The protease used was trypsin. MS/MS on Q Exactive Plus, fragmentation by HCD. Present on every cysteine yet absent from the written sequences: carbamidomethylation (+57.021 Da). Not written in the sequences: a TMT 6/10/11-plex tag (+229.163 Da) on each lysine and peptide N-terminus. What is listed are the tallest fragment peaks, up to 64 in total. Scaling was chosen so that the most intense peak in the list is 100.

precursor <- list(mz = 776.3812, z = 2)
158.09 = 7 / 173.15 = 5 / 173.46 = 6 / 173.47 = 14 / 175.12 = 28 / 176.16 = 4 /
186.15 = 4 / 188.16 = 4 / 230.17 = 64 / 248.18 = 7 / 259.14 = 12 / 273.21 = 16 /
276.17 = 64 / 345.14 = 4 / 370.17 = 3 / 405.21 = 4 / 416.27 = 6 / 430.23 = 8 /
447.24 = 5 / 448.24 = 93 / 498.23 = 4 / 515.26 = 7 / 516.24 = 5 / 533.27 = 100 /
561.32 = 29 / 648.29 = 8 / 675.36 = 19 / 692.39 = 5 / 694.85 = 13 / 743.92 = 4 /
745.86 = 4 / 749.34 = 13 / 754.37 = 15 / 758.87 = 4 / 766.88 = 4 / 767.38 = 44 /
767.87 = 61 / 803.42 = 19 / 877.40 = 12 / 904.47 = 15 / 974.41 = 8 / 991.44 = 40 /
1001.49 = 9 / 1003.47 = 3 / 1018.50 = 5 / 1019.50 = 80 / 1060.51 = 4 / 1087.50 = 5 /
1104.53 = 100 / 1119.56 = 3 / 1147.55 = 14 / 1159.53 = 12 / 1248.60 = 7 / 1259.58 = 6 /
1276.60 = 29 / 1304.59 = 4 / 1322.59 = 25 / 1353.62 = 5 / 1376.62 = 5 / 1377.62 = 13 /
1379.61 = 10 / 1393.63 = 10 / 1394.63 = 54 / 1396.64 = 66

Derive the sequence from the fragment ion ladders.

Neutral precursor mass: 1550.748 Da, from m/z 776.3812 at charge 2+.

y-ion ladder, read starting at the C-terminus, from H2O plus a proton (19.018):
y1 175.12: +156.10 = R
y2 276.17: +101.05 = T
y3 405.21: +129.04 = E
y4 533.27: +128.06 = Q
y5 648.29: +115.02 = D
y6 749.34: +101.05 = T
y7 877.40: +128.06 = Q
y8 991.44: +114.04 = N
y9 1104.53: +113.09 = L/I
What remains between the final y ion and the whole peptide (MH+)? 447.23 = possibly A + M(+15.99), or M + S, after taking off the terminal +229.16 (order not shown)

Start at 1.007 (a proton) and follow the b series from the N-terminus:
b? 448.24: +447.23 = possibly A + M(+15.99), or M + S, after taking off the terminal +229.16 (order not shown)
b? 561.32: +113.08 = L/I
b? 675.36: +114.04 = N
b? 803.42: +128.06 = Q
b? 904.47: +101.05 = T
b? 1019.50: +115.03 = D
b? 1147.55: +128.05 = Q
b? 1276.60: +129.05 = E
(MH+ - H2O) less the final b ion: 257.14 = possibly R + T (order not shown)

Sequence with mass gaps: [447.23 Da]LNQTDQETR. Mass does not tell L from I, so L stands for either.

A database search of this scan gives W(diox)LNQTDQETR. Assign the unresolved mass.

447.23: (tmt)-W(diox), 447.232 by calculation
Peptide mass: 1550.753 Da (calculated).

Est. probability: 90%
Labelled peaks: y4 = 533.27, y9 = 1104.53, b1 = 448.24, b6 = 1019.50, y2 = 276.17, tag ion = 230.17, parent-NH3(2+) = 767.87, parent-H2O(2+) = 767.38, y8 = 991.44, b2 = 561.32, b8 = 1276.60, y1 = 175.12, b3 = 675.36, b4 = 803.42, b5 = 904.47, b7 = 1147.55, y6 = 749.34, y7 = 877.40, y2-NH3 = 259.14, b6-H2O = 1001.49, y8-NH3 = 974.41, y5 = 648.29, a8 = 1248.60, y4-H2O = 515.26, y1-NH3 = 158.09, b8-NH3 = 1259.58, y9-NH3 = 1087.50, y4-NH3 = 516.24, y3 = 405.21, internal QTD = 345.14, a7 = 1119.56